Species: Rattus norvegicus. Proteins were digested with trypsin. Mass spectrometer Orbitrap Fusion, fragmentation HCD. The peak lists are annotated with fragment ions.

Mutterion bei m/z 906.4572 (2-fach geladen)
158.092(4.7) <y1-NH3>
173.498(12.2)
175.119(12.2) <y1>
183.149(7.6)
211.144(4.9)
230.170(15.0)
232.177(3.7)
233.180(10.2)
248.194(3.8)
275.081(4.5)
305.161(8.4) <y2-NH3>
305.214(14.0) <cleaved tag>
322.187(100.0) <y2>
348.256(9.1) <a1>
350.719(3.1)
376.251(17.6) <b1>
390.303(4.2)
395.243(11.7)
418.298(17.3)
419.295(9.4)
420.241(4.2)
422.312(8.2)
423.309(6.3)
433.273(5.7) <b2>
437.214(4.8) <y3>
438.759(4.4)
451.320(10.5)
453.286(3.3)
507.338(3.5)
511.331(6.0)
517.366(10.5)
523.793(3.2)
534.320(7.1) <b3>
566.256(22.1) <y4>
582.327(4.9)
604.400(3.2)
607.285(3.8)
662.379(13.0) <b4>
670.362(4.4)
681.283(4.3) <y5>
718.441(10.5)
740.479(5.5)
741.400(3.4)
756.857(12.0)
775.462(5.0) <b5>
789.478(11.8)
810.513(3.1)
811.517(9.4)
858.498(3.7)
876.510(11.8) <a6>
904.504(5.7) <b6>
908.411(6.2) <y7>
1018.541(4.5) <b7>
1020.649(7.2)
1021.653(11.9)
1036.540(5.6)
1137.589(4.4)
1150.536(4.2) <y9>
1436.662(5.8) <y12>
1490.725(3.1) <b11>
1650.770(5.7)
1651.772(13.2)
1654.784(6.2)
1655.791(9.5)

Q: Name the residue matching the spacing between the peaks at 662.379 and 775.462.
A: Observed 113.083, residue mass 113.084, matched to leucine or isoleucine (L/I).

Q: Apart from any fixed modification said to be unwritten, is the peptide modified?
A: Yes, record a TMTpro tag on the N-terminus.

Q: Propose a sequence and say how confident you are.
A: [+304.2071]-AGTQIENIDEDFR (99%)

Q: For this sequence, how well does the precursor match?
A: The computed m/z is 906.4584; the error is therefore -1.3 ppm.

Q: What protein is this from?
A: Alpha-actinin-4 (Actn4, Q9QXQ0), residues 67 to 79 (not unique: other genes encoding it, 1).

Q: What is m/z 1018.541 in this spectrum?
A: Ion: b7. m/z: 1018.541. Corresponds to the first 7 residues (AGTQIEN), charge 1+.

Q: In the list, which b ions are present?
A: b1, b2, b3, b4, b5, b6, b7 and b11.